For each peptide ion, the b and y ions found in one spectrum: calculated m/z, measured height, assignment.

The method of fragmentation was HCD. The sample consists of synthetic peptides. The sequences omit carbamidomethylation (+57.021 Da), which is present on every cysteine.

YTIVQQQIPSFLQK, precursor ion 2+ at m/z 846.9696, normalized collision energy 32
147.113 (0.04) = y(1)+
265.118 (0.18) = b(2)+
275.171 (0.08) = y(2)+
378.202 (0.12) = b(3)+
388.255 (0.10) = y(3)+
477.271 (0.07) = b(4)+
535.324 (0.06) = y(4)+
605.329 (0.03) = b(5)+
622.356 (0.05) = y(5)+
658.372 (0.01) = y(11)++
719.409 (1.00) = y(6)+
733.388 (0.03) = b(6)+
832.493 (0.16) = y(7)+
861.446 (0.02) = b(7)+
960.551 (0.08) = y(8)+
974.531 (0.02) = b(8)+
1071.583 (0.11) = b(9)+
1088.610 (0.09) = y(9)+
1216.668 (0.10) = y(10)+
1315.737 (0.07) = y(11)+
1428.821 (0.01) = y(12)+

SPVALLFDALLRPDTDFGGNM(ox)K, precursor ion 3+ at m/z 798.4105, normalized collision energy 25
147.113 (0.13) = y(1)+
185.092 (0.22) = b(2)+
284.160 (0.39) = b(3)+
355.198 (0.62) = b(4)+
468.282 (0.45) = b(5)+
581.366 (0.32) = b(6)+
627.283 (0.19) = y(11)++
648.887 (0.20) = b(12)++
669.302 (0.11) = y(6)+
683.825 (0.20) = y(12)++
775.885 (0.28) = y(14)++
833.399 (0.39) = y(15)++
843.461 (0.12) = b(8)+
906.933 (1.00) = y(16)++
963.475 (0.70) = y(17)++
1020.017 (0.48) = y(18)++
1055.536 (0.61) = y(19)++
1105.070 (0.26) = y(20)++

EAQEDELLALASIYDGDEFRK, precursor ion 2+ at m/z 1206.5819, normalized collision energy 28
450.282 (0.09) = y(3)+
458.188 (0.08) = b(4)+
579.325 (0.10) = y(4)+
702.258 (0.35) = b(6)+
751.373 (0.70) = y(6)+
815.342 (0.55) = b(7)+
866.400 (0.28) = y(7)+
928.426 (0.49) = b(8)+
999.463 (0.74) = b(9)+
1029.464 (0.74) = y(8)+
1112.547 (0.41) = b(10)+
1142.548 (0.43) = y(9)+
1183.584 (0.36) = b(11)+
1229.580 (0.71) = y(10)+
1300.617 (1.00) = y(11)+
1413.701 (0.54) = y(12)+
1484.738 (0.58) = y(13)+
1597.822 (0.25) = y(14)+

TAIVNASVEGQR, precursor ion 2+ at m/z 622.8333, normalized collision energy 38
173.092 (0.72) = b(2)+
175.119 (0.34) = y(1)+
286.176 (0.43) = b(3)+
360.199 (0.32) = y(3)+
489.242 (0.17) = y(4)+
588.310 (0.15) = y(5)+
675.342 (0.47) = y(6)+
746.379 (0.43) = y(7)+
860.422 (1.00) = y(8)+
959.490 (0.63) = y(9)+
1072.575 (0.13) = y(10)+